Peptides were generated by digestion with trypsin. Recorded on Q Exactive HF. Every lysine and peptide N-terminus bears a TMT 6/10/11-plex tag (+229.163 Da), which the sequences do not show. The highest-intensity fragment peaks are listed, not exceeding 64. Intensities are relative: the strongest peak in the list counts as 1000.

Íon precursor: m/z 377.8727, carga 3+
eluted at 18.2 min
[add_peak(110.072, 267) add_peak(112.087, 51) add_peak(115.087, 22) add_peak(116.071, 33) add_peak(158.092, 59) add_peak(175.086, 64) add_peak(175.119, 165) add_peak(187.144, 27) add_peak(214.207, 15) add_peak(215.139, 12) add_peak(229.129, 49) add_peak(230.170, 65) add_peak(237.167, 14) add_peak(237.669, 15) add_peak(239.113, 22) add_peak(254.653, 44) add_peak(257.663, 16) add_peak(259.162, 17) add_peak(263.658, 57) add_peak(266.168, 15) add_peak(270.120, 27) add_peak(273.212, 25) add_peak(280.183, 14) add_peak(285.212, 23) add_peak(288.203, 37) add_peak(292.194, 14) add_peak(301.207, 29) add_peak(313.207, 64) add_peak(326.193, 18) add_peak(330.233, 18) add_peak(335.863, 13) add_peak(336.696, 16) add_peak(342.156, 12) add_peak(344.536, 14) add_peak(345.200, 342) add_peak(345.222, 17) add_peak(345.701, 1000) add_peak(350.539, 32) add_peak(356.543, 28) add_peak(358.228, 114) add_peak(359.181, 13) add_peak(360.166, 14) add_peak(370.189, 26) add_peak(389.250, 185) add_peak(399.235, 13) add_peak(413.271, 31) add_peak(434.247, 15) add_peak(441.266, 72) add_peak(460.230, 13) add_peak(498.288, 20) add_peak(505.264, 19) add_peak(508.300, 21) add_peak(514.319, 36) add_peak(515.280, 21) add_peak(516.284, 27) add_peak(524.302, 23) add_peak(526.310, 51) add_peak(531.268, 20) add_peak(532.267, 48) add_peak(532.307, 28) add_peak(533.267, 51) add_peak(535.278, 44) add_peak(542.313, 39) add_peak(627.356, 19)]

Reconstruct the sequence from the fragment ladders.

A precursor at m/z 377.8727 with charge 3+ means a neutral mass of 1130.596 Da.

For the y series, read from the C-terminus and start from water plus a proton (19.018):
y1 175.119: +156.101 = R
y2 288.203: +113.084 = L/I
y3 389.250: +101.047 = T
y4 526.310: +137.060 = H
y5 627.356: +101.046 = T
Step from the last y ion to MH+: 504.25 = tentatively M(+15.99) + Q, after taking off the terminal +229.16, order unknown

b ions read from the N-terminal end; the starting point is a proton (1.007):
b1 301.207: +300.200 = A with the terminal +229.16
b2 358.228: +57.021 = G
b3 505.264: +147.036 = M(+15.99)

The match is the peptide AGM(ox)THTLR. Its calculated mass is 1130.607 Da. The mass differences alone cannot distinguish L from I.

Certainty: 0.99
What each peak is: {"Imm-H": 110.072, "Imm-R-NH3": 112.087, "y1-NH3": 158.092, "y1": 175.119, "intact tag": 230.170, "y4-H2O^2": 254.653, "y4^2": 263.658, "a1": 273.212, "y2": 288.203, "b1": 301.207, "a2": 330.233, "precursor-CH4SO^3": 356.543, "b2": 358.228, "y3": 389.250, "b3-CH4SO": 441.266, "b3": 505.264, "y4-H2O": 508.300, "y4": 526.310, "b4-CH4SO": 542.313, "y5": 627.356}